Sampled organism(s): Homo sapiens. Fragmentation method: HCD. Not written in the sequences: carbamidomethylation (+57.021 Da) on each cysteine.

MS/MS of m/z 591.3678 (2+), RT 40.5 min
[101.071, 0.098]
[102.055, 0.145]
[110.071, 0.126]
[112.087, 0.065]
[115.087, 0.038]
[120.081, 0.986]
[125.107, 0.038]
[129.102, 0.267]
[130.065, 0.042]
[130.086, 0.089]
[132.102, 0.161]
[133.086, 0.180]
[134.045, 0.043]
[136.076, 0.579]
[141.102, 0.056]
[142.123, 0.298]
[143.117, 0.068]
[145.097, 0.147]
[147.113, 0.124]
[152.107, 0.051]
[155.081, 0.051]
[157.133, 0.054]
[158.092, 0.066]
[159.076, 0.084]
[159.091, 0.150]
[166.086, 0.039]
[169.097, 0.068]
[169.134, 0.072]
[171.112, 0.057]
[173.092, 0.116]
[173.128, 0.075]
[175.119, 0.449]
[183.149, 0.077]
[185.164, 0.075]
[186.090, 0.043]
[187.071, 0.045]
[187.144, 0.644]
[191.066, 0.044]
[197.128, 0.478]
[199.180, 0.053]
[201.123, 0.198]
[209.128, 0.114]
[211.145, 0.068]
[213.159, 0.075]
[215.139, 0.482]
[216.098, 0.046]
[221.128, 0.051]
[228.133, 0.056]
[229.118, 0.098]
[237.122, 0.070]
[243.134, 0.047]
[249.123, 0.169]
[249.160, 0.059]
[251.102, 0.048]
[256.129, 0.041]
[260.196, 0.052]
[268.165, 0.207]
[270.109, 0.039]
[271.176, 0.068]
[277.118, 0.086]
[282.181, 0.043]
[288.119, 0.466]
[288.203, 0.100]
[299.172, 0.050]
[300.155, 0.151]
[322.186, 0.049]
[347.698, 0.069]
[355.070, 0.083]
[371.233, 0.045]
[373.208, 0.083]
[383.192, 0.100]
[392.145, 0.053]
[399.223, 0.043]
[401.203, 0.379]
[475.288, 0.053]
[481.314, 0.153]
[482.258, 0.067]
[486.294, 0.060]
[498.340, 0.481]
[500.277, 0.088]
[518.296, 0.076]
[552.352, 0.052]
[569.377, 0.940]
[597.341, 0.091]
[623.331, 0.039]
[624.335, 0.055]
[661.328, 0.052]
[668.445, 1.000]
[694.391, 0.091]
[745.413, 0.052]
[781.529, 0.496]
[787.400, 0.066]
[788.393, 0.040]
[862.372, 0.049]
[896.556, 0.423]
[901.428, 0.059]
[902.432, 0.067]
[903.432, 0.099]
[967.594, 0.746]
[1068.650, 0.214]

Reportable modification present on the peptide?
None.

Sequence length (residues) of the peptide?
A total of 11 residues.

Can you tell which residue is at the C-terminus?
Arginine, written R.

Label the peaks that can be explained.
175.119  y1
288.203  y2
498.340  y4
569.377  y5
668.445  y6
781.529  y7
896.556  y8
967.594  y9
1068.650  y10
215.139  b2
401.203  b4
158.092  y1-NH3
271.176  y2-NH3
481.314  y4-NH3
552.352  y5-NH3
197.128  b2-H2O
268.165  b3-H2O
383.192  b4-H2O
187.144  a2
373.208  a4
141.102  AP-CO internal
143.117  VA-CO internal
145.097  TA-CO internal
155.081  TA-H2O internal
159.076  AD-CO internal
169.097  AP internal
171.112  VA internal
173.092  TA internal
183.149  PI-CO internal
185.164  LV-CO internal
187.071  AD internal
201.123  DL-CO internal
211.145  PI internal
213.159  LV internal
229.118  DL internal
270.109  TAD-H2O internal
282.181  API internal
288.119  TAD internal
300.155  ADL internal
399.223  ADLV internal
112.087  R-NH3 immonium

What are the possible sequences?
  ITADLVAPILR, probability 99%

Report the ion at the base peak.
It is y6 at m/z 668.445: the last 6 residues (VAPILR), charge 1+.

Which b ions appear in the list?
b2 and b4.

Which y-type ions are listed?
y1, y2, y4, y5, y6, y7, y8, y9 and y10.

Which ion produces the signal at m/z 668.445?
The ion at m/z 668.445 is y6, corresponding to the last 6 residues (VAPILR), charge 1+.